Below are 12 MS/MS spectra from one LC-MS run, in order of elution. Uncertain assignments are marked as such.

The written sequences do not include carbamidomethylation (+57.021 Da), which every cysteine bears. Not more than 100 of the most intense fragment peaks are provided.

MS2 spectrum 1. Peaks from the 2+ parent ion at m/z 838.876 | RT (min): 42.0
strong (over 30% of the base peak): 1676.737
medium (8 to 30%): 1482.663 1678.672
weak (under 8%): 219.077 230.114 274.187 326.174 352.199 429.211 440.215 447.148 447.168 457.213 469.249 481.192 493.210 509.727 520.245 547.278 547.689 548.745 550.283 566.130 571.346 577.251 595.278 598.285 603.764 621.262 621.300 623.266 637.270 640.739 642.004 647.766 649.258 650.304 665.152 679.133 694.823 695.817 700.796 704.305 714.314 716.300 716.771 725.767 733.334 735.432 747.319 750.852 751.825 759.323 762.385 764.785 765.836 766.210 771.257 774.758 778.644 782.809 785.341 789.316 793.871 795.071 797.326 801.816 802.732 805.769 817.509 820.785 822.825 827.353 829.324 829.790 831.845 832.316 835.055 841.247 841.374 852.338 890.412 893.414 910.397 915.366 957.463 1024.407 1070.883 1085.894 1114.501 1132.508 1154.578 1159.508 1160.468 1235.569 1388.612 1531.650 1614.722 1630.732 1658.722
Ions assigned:
  493.210 y(4)
  621.262 y(5)
  915.366 y(7)
  1482.663 y(12)
  520.245 b(5)
  762.385 b(7)
  893.414 b(8)
  765.836 b(13)++
  733.334 y(12)-NH3++
  1676.737 prec
Ranking:
#1 GHPDLEIMYQGECK	0.90
Residues whose order the peaks leave open: G1-H2, P3-L5, E6-I7, G11-C13

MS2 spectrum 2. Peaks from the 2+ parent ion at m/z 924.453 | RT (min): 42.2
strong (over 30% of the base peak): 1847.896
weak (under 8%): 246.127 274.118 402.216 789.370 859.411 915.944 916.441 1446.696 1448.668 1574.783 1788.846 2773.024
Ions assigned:
  789.370 y(6)
  1446.696 y(12)
  1574.783 y(13)
  274.118 b(2)
  402.216 b(3)
  859.411 b(7)
  246.127 a(2)
  915.944 prec-NH3++
  1847.896 prec
Ranking:
#1 CLKPCTVTVEELNER	0.90
Residues whose order the peaks leave open: C1-L2, P4-V7, T8-V9, E10-R15

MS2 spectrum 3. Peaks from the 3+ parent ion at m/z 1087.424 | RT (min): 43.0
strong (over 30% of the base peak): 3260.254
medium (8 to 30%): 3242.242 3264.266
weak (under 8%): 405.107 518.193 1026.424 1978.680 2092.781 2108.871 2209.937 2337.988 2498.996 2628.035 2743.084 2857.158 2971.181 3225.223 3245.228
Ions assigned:
  1026.424 y(18)++
  2108.871 y(19)
  2209.937 y(20)
  2498.996 y(22)
  2628.035 y(23)
  2743.084 y(24)
  2971.181 y(26)
  405.107 b(3)
  518.193 b(4)
  1978.680 b(17)
  3260.254 prec
Ranking:
#1 CEDIDECETGTHNCGAELECQNTAGSFR	0.90
Residues whose order the peaks leave open: C1-E2, C7-E8, T11-E17, L18-R28

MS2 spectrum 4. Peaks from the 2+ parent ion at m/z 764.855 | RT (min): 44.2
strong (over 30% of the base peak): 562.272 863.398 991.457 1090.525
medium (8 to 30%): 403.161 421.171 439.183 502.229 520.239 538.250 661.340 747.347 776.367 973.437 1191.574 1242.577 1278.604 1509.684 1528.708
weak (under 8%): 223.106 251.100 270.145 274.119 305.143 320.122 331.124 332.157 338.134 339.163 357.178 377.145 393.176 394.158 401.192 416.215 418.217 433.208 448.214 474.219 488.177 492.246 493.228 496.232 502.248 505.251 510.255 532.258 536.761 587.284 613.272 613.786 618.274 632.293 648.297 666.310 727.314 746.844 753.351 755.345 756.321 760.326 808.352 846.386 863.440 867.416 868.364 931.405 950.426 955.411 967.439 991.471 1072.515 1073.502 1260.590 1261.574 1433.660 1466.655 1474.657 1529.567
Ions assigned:
  418.217 y(3)
  505.251 y(4)
  562.272 y(5)
  661.340 y(6)
  776.367 y(7)
  863.398 y(8)
  991.457 y(9)
  496.232 y(9)++
  1090.525 y(10)
  1191.574 y(11)
  1278.604 y(12)
  251.100 b(2)
  338.134 b(3)
  439.183 b(4)
  538.250 b(5)
  666.310 b(6)
  868.364 b(8)
  967.439 b(9)
  401.192 y(3)-NH3
  973.437 y(9)-H2O
  1072.515 y(10)-H2O
  1073.502 y(10)-NH3
  536.761 y(10)-H2O++
  587.284 y(11)-H2O++
  1260.590 y(12)-H2O
  1261.574 y(12)-NH3
  320.122 b(3)-H2O
  421.171 b(4)-H2O
  520.239 b(5)-H2O
  648.297 b(6)-H2O
  223.106 a(2)
  510.255 a(5)
  1528.708 prec
  274.119 internal SW
  331.124 internal QSD
  416.215 internal STVQ
Ranking:
#1 SYSTVQSDVGSWGR	0.99
Residues whose order the peaks leave open: S1-Y2, W12-R14

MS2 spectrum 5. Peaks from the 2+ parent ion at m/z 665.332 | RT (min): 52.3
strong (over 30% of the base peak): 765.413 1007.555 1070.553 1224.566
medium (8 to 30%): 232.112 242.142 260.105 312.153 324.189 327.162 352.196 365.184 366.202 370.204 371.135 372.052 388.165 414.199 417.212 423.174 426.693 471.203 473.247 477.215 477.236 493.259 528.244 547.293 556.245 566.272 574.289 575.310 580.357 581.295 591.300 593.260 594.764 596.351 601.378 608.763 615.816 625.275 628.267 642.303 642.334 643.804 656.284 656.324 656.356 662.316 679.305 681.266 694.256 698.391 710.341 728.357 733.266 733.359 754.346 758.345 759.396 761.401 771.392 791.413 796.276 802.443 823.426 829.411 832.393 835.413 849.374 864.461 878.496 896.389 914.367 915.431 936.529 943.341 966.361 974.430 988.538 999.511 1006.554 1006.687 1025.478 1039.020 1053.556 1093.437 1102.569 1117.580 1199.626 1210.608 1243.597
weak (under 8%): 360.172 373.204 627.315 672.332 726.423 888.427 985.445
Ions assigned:
  528.244 y(4)
  728.357 y(6)
  829.411 y(7)
  999.511 y(9)
  1070.553 y(10)
  260.105 b(2)
  388.165 b(4)
  710.341 y(6)-H2O
  765.413 y(7)-CH4SO
  878.496 y(8)-CH4SO
  1006.554 y(10)-CH4SO
  591.300 y(11)-NH3++
  371.135 b(4)-NH3
  232.112 a(2)
  656.324 prec-H2O++
Ranking:
#1 MQAGITSIM[Oxidation]SFK	0.99
Residues whose order the peaks leave open: M1-Q2, S7-I8, M9-K12

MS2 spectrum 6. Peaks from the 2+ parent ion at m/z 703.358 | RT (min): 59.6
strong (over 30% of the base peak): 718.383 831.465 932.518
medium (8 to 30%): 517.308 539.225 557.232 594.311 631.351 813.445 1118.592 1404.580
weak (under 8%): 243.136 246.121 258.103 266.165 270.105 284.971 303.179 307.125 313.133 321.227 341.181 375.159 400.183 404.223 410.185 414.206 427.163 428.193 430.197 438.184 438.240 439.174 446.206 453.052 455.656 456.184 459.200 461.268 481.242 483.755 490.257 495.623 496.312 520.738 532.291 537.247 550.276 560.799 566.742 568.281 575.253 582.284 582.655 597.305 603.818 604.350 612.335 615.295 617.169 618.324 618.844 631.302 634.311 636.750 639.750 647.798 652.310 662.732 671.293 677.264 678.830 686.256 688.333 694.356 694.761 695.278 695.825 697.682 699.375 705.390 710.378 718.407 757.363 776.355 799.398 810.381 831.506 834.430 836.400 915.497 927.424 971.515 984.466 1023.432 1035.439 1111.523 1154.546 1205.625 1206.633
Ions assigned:
  303.179 y(3)
  404.223 y(4)
  517.308 y(5)
  631.351 y(6)
  718.383 y(7)
  831.465 y(8)
  932.518 y(9)
  1118.592 y(10)
  1205.625 y(11)
  575.253 b(5)
  688.333 b(6)
  813.445 y(8)-H2O
  915.497 y(9)-NH3
  594.311 y(11)-H2O++
  270.105 b(3)-H2O
  456.184 b(4)-H2O
  557.232 b(5)-H2O
  984.466 b(9)-H2O
  694.356 prec-H2O++
  446.206 internal ASWT
  1206.633 y(11) isotope
Ranking:
#1 EASWTLSNITAGR	0.99
Residues whose order the peaks leave open: E1-A2, A11-R13

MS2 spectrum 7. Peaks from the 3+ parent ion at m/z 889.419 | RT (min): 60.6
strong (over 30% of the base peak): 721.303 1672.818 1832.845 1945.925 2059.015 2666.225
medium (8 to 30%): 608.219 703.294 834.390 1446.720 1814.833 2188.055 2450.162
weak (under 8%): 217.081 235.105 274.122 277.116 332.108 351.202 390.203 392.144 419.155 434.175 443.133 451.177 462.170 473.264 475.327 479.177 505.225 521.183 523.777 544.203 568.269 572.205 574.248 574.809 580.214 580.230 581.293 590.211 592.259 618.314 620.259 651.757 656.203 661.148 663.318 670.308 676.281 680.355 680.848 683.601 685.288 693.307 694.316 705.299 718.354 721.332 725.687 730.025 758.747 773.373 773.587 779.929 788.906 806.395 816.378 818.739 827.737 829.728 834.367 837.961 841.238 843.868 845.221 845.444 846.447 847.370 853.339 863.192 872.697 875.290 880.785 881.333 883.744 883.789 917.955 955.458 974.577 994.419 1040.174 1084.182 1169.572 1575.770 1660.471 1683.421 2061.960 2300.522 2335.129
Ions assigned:
  351.202 y(3)
  581.293 y(5)
  718.354 y(6)
  846.447 y(7)
  473.264 y(8)++
  680.355 y(12)++
  1446.720 y(13)
  1575.770 y(14)
  1672.818 y(15)
  1832.845 y(16)
  1945.925 y(17)
  2059.015 y(18)
  2188.055 y(19)
  2335.129 y(20)
  2450.162 y(21)
  217.081 b(2)
  332.108 b(3)
  479.177 b(4)
  608.219 b(5)
  721.303 b(6)
  834.390 b(7)
  994.419 b(8)
  1814.833 y(16)-H2O
  590.211 b(5)-H2O
  703.294 b(6)-H2O
  816.378 b(7)-H2O
  693.307 a(6)
  806.395 a(7)
  883.744 prec-NH3+++
  2666.225 prec
  274.122 internal IC
  277.116 internal FE
  390.203 internal FEL
  392.144 internal EDF
Ranking:
#1 SEDFELICPESPDTTVKHTEFGK	0.99
Residues whose order the peaks leave open: S1-E2, P12-T15, T19-E20, F21-K23

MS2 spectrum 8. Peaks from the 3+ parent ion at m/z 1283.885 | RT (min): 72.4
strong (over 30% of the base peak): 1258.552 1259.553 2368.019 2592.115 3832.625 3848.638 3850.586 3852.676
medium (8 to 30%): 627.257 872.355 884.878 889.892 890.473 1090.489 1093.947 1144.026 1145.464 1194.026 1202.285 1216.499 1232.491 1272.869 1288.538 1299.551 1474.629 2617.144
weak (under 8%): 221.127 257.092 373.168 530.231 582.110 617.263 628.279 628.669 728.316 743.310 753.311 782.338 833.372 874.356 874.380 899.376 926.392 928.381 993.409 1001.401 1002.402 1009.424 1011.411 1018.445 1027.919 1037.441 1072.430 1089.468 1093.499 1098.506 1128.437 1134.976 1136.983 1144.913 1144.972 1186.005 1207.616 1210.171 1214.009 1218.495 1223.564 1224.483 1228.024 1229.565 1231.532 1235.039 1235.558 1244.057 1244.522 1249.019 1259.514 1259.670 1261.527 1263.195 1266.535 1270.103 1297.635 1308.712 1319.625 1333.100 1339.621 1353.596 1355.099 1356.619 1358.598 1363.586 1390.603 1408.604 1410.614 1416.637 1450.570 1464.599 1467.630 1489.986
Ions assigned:
  627.257 y(5)
  728.316 y(6)
  872.355 y(8)
  1001.401 y(9)
  1072.430 y(10)
  1216.499 y(12)
  1363.586 y(13)
  1464.599 y(14)
  782.338 y(15)++
  889.892 y(17)++
  1018.445 y(19)++
  2592.115 y(25)
  617.263 b(5)
  1145.464 b(10)
  1258.552 b(11)
  1009.424 y(19)-H2O++
  1128.437 b(10)-NH3
  1467.630 b(13)-NH3
  2368.019 b(22)-H2O
  2617.144 b(24)-NH3
  1002.402 y(9) isotope
  1259.553 b(11) isotope
Ranking:
#1 WSSQQGNDQNLPEGDGTWANTVTFGSAEGSTSDDYK	0.90
Residues whose order the peaks leave open: W1-Q5, G6-N10, P12-T17, W18-A19, N20-T21, G25-S26, G29-S30, S32-K36

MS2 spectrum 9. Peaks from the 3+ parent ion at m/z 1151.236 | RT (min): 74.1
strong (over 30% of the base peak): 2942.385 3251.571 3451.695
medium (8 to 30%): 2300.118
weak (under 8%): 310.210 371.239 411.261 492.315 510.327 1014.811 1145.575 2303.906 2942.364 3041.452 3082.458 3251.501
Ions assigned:
  371.239 y(3)
  2942.385 y(26)
  3041.452 y(27)
  3251.571 y(29)
  411.261 b(4)
  510.327 b(5)
  492.315 b(5)-H2O
  1145.575 prec-NH3+++
  3451.695 prec
  310.210 internal VPL
Ranking:
#1 TVPLVPELAVQNSQTHSDYLSSENQDEVPVR	0.60

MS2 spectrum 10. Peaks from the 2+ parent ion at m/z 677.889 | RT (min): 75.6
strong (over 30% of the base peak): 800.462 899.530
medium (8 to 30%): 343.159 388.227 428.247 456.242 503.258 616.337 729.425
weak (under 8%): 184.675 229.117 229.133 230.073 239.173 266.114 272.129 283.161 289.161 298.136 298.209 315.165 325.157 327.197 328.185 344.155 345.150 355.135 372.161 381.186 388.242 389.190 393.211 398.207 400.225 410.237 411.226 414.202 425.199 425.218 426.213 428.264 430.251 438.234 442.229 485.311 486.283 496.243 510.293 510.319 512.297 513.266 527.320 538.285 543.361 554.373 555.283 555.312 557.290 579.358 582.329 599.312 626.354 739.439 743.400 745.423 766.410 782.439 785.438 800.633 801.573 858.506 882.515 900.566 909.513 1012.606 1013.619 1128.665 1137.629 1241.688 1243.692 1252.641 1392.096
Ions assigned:
  289.161 y(2)
  388.227 y(3)
  503.258 y(4)
  616.337 y(5)
  729.425 y(6)
  800.462 y(7)
  899.530 y(8)
  1012.606 y(9)
  1241.688 y(11)
  229.117 b(2)
  343.159 b(3)
  456.242 b(4)
  555.312 b(5)
  626.354 b(6)
  739.439 b(7)
  599.312 y(5)-NH3
  782.439 y(7)-H2O
  882.515 y(8)-NH3
  325.157 b(3)-H2O
  438.234 b(4)-H2O
  538.285 b(5)-NH3
  315.165 a(3)
  428.247 a(4)
  527.320 a(5)
  298.209 internal AIL
  328.185 internal LDV
  442.229 internal DNLV
Ranking:
#1 LDNLVAILDVNR	0.50
#2 LDNLVAIIDVNR	0.50

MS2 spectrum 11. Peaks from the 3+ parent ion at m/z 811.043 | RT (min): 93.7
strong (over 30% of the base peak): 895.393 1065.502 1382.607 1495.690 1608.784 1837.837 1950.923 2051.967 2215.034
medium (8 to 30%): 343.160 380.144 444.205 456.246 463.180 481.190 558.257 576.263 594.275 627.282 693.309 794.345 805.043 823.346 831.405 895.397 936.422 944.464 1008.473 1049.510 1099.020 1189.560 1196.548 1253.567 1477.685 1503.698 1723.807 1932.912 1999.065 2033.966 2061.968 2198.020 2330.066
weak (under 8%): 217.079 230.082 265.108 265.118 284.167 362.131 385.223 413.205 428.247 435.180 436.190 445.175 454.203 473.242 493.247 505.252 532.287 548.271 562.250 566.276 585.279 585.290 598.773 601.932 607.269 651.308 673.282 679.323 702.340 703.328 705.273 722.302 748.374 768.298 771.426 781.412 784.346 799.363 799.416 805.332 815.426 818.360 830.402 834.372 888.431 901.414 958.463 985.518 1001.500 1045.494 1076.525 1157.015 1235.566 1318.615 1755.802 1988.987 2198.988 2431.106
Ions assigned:
  284.167 y(2)
  385.223 y(3)
  532.287 y(4)
  679.323 y(5)
  794.345 y(6)
  895.397 y(7)
  1008.473 y(8)
  1065.502 y(9)
  1196.548 y(10)
  598.773 y(10)++
  1253.567 y(11)
  627.282 y(11)++
  1382.607 y(12)
  1495.690 y(13)
  1608.784 y(14)
  1723.807 y(15)
  1837.837 y(16)
  1950.923 y(17)
  2051.967 y(18)
  2215.034 y(19)
  2330.066 y(20)
  217.079 b(2)
  380.144 b(3)
  481.190 b(4)
  594.275 b(5)
  823.346 b(7)
  936.422 b(8)
  1049.510 b(9)
  1235.566 b(11)
  1001.500 y(9)-CH4SO
  1189.560 y(11)-CH4SO
  1477.685 y(13)-H2O
  1932.912 y(17)-H2O
  2033.966 y(18)-H2O
  2198.020 y(19)-NH3
  1099.020 y(19)-H2O++
  1157.015 y(20)-NH3++
  362.131 b(3)-H2O
  463.180 b(4)-H2O
  576.263 b(5)-H2O
  805.332 b(7)-H2O
  566.276 a(5)
  805.043 prec-H2O+++
  2431.106 prec
  265.118 internal YT
  343.160 internal LND
  444.205 internal TLND
  456.246 internal LNDI
Ranking:
#1 TDYTLNDILEGMGITDM[Oxidation]FTHK	0.99
Residues whose order the peaks leave open: H20-K21

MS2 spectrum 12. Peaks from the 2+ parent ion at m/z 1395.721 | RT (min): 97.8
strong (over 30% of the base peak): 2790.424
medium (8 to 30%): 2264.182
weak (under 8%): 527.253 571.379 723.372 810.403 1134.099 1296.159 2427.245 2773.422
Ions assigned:
  571.379 y(5)
  2264.182 y(20)
  2427.245 y(21)
  527.253 b(4)
  723.372 b(6)
  810.403 b(7)
  2790.424 prec
Ranking:
#1 ISYYPVSPNYEILM[Oxidation]FATDVTPIIK	0.60

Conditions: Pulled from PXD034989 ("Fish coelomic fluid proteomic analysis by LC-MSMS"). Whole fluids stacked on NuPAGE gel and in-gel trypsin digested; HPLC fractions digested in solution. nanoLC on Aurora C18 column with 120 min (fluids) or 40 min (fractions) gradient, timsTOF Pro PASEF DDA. Protease for the digest: trypsin. MS/MS acquired on timsTOF Pro.